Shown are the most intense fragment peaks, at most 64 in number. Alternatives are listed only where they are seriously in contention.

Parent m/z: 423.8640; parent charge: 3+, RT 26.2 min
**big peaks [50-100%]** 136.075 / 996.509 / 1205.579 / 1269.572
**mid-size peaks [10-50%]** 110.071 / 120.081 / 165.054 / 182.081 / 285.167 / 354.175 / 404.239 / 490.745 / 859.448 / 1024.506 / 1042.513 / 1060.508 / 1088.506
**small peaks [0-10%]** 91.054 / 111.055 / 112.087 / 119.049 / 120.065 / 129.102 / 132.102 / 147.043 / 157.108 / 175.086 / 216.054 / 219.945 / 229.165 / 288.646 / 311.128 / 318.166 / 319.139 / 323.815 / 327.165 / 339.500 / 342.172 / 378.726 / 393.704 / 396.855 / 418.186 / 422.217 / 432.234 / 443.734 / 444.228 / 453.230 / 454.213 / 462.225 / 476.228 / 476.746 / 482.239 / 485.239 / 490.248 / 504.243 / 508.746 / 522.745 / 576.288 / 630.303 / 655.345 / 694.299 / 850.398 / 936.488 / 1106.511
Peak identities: imm Y (136.08) | prec (1269.57) | b_8-CH4SO (1024.51) | imm H (110.07) | y_1 (182.08) | a_8 (1060.51) | b_8 (1088.51) | a_3 (404.24) | imm F (120.08) | b_2 (285.17) | b_3 (432.23) | b_5-CH4SO (630.30) | b_6 (850.40) | b_7++ (476.23) | imm R-NH3 (112.09) | y_2 (319.14) | prec-NH3+++ (418.19) | y_4 (576.29) | b_5 (694.30) | y_4++ (288.65)
Top hit: RQFM[Oxidation]DRTHY - firm
PTMs: oxidation on M4
Chemical formula: C54H80N18O16S
Precursor mass error: -1.5 ppm
Matched intensity: 48%
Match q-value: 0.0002
Protein: Putative inactive neutral ceramidase B (ASAH2B, P0C7U1)
Location: 5-13
Measured neutral mass: 1268.570 Da
Order taken from the database: R1-Q2, M4-D5

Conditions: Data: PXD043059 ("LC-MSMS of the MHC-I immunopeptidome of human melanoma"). Sampled organism(s): Homo sapiens. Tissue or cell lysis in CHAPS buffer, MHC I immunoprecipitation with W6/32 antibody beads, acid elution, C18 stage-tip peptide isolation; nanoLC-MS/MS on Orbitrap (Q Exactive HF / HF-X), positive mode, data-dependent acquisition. Recorded for this sample: extract: MHC class I immunoprecipitated peptides. Proteolytic digestion was not part of the sample preparation.